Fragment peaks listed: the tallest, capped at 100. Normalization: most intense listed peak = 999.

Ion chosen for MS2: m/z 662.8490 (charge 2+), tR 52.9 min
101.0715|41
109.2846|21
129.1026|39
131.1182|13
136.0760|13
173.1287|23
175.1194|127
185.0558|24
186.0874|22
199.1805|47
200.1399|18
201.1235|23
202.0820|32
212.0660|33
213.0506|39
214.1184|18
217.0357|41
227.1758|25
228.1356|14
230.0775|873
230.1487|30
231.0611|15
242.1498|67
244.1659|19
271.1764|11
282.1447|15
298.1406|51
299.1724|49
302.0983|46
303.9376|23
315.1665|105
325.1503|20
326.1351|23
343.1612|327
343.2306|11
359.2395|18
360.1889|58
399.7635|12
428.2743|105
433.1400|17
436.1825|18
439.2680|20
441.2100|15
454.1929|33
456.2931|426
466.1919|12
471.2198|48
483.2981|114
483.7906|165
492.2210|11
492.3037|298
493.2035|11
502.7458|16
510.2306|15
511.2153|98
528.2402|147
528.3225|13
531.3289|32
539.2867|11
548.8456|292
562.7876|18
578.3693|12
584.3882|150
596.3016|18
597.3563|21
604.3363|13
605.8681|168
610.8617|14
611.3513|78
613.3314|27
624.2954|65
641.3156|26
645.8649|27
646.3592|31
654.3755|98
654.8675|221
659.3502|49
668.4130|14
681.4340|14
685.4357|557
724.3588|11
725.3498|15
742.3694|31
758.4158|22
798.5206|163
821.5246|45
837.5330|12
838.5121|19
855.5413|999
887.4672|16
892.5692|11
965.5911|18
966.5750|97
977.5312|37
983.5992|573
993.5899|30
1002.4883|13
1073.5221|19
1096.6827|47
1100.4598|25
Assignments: b3 302.0983 | y8 821.5246 | y1-H2O 129.1026 | b2-H2O 213.0506 | y2 244.1659 | b4 433.1400 | b2 231.0611 | y3 343.2306 | y9 892.5692
Candidates, best first:
#1 DDAMAPGPVKVPK (confidence 0.90)
Modifications: none
Chemical formula: C58H97N15O18S
Error: -1.7 ppm
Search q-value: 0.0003
From protein: Protein diaphanous homolog 1 (Diaph1, O08808)
Protein's organism: Mus musculus
Observed mass: 1323.683 Da
Order not shown by the fragments: P6-K10, P12-K13

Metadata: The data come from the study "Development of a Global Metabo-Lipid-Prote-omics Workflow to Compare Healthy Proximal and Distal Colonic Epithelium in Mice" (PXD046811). The sample comes from Mus musculus. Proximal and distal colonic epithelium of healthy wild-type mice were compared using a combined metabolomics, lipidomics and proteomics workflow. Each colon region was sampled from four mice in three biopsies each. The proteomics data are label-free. Conditions of this sample: genotype: wild type; health: healthy. Proteins were subjected to digestion with trypsin. MS instrument: Q Exactive HF-X | fragmentation: HCD.